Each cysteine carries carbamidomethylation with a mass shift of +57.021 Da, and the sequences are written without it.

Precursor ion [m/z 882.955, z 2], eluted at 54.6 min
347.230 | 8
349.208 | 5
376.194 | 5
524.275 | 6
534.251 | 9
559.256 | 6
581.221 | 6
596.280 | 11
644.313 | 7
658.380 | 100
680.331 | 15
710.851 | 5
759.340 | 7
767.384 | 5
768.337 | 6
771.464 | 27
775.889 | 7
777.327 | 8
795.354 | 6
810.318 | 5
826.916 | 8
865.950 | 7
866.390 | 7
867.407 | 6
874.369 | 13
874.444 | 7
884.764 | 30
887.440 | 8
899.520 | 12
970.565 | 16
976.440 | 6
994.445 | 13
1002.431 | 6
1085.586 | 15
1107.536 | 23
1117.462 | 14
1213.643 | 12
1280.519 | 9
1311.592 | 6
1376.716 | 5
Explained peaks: [(347.230, "y3"), (658.380, "y6"), (771.464, "y7"), (899.520, "y8"), (970.565, "y9"), (1085.586, "y10"), (1213.643, "y11"), (1376.716, "y12"), (680.331, "b6"), (795.354, "b7"), (866.390, "b8"), (994.445, "b9"), (1107.536, "b10"), (534.251, "b5-H2O"), (976.440, "b9-H2O"), (874.444, "p-NH3 2+")]
Peptide call: VTSTYQDAQIPDVISK
P(correct): 0.99
Chemical formula: C77H125N19O28 | Calculated mass: 1763.8941 Da | Matched intensity: 59% | Order not shown by the fragments: V1-T4, P11-V13, I14-K16
Probable second peptide in the scan: LVSWYDNEYGYSNR, charge 2, m/z 883.40; its peaks: y3 376.194, y5 596.280, y6 759.340, y8 1002.431, y9 1117.462, y10 1280.519

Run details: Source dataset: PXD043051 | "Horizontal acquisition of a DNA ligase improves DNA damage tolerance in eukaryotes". The sample material stems from Adineta vaga. Conditions of this sample: material: whole animal soluble protein extract. The protease here was trypsin. Measured on timsTOF Pro.